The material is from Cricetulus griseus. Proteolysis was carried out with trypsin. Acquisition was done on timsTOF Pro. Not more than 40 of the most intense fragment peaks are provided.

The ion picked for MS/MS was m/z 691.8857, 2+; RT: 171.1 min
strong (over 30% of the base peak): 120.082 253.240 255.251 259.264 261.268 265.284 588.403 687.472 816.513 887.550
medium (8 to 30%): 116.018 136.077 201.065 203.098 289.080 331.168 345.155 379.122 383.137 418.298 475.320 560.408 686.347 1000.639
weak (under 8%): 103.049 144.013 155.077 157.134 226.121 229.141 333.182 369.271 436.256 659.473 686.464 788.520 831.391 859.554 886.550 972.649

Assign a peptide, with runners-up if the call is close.
(+304.21)-IGLVEALC(+57.02)GF
Chance of being right: 99%

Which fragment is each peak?
immonium F 120.082
y3 383.137
b1 418.298
b2 475.320
a3 560.408
b3 588.403
a4 659.473
b4 687.472
a5 788.520
b5 816.513
a6 859.554
b6 887.550
b7 1000.639

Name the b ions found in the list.
b1, b2, b3, b4, b5, b6 and b7.